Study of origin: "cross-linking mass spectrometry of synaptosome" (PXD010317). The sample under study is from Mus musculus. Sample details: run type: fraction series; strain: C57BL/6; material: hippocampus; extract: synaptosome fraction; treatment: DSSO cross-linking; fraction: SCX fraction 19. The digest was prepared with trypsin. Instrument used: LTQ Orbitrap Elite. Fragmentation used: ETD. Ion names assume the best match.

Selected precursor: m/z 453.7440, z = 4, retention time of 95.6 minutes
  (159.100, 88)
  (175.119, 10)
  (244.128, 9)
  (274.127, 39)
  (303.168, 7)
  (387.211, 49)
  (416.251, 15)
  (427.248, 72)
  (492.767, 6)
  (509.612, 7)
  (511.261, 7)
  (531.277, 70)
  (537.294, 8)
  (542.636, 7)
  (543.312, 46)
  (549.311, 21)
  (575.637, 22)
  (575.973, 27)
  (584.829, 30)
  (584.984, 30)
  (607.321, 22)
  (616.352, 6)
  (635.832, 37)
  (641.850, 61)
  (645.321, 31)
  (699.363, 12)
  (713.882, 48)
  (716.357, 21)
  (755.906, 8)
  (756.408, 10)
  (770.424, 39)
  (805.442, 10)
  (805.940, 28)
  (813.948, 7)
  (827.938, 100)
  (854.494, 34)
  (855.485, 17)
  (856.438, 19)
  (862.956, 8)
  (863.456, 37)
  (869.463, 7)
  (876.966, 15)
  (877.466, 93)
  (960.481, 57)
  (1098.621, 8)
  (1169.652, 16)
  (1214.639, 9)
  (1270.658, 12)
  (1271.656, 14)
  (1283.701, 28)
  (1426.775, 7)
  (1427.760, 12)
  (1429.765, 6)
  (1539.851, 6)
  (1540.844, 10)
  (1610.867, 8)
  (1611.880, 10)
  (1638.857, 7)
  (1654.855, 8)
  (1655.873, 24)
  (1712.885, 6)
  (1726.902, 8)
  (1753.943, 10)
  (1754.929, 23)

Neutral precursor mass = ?
1810.947 Da, found by subtracting 1.00728 from the m/z and multiplying the difference by 4.

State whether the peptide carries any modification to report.
No, none.

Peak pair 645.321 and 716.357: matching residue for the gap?
Observed 71.036, residue mass 71.037, matched to alanine (A).

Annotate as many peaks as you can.
ion	m/z
y_1 +R	175.119
y_5	616.352
z_1 +R	159.100
z_2 +D	274.127
z_3 +L	387.211
z_4 +R	543.312
z_7++ +RPG	427.248
z_8++ +M	492.767
z_9++ +L	549.311
z_10++ +A	584.829
z_11++ +N	641.850
z_12++ +D	699.363
z_13++ +L	755.906
z_14++ +V	805.442
z_14+++	537.294
z_15++ +D	862.956
z_15+++	575.637
c_3 +ADV	303.168
c_4 +L	416.251
c_5 +D	531.277
c_6 +N	645.321
c_7 +A	716.357
c_9 +LM	960.481
c_11++ +RP	607.321
c_12 +G	1270.658
c_12++	635.832
c_13++ +R	713.882
c_14 +L	1539.851
c_14++	770.424
c_15 +D	1654.855
c_15++	827.938
z_7+H	854.494
z_9+H	1098.621
z_10+H	1169.652
z_11+H	1283.701
z_15+++ iso1	575.973
z_13++ iso1	756.408
c_12 iso1	1271.656
c_14 iso1	1540.844

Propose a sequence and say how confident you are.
{"ADVLDNALMRPGRLDR": 0.99}

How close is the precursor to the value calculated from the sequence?
Theory gives m/z 453.7441; the error is then -0.2 ppm.

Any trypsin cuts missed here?
1: after R13.